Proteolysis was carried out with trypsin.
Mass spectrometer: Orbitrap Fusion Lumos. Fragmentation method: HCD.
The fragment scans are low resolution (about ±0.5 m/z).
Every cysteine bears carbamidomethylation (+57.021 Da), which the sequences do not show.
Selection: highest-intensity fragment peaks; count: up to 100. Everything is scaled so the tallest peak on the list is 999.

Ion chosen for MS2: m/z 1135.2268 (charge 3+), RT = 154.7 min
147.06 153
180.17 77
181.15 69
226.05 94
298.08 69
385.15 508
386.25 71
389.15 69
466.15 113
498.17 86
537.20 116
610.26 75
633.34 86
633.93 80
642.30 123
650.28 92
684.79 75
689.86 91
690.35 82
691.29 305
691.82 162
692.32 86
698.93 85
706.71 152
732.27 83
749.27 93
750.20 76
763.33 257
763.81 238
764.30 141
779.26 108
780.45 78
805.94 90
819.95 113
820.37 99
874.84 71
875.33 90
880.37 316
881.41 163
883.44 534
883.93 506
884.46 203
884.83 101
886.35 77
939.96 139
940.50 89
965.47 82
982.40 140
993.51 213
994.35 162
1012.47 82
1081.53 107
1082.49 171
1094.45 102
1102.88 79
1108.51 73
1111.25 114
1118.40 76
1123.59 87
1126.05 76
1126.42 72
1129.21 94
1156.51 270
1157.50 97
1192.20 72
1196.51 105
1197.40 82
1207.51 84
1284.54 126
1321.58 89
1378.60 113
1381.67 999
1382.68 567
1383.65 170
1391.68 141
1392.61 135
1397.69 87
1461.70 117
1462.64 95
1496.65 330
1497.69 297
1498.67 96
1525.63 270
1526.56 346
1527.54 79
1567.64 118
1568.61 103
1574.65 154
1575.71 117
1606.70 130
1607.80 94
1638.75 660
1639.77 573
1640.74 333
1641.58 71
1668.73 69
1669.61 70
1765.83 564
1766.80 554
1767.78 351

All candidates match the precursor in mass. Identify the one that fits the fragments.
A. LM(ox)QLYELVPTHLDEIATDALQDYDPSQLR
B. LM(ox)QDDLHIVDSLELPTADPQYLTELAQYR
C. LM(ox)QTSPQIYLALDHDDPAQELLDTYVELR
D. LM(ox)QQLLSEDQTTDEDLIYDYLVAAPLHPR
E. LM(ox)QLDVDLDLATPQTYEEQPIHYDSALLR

The answer is B, LM(ox)QDDLHIVDSLELPTADPQYLTELAQYR.

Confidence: 0.99
Assignments: b3 (389.15); y3 (466.15); y4 (537.20); y5-NH3 or b11-H2O^2+ (633.34); b11^2+ (642.30); y5 (650.28); y11^2+ (691.29); b12^2+ (698.93); b6 (732.27); b13^2+ (763.33); y6 (779.26); b14^2+ (819.95); y7 (880.37); y7 13C (881.41); y15^2+ (883.44); y16^2+ (939.96); b8-NH3 (965.47); b8 (982.40); y8 (993.51); y8 13C (994.35); b18^2+ (1012.47); b9 (1081.53); prec-H2O^3+ (1129.21); y9 (1156.51); y9 13C (1157.50); b10 (1196.51); b10 13C (1197.40); y10 (1284.54); b12-H2O (1378.60); y11 (1381.67); y11 13C (1382.68); y12 (1496.65); b13 (1525.63); y13 (1567.64); y13 13C (1568.61); b28-NH3^2+ or b28-H2O^2+ (1606.70); b14 (1638.75); b14 13C (1639.77); y14 (1668.73); y14 13C (1669.61); y15 (1765.83); y15 13C (1766.80)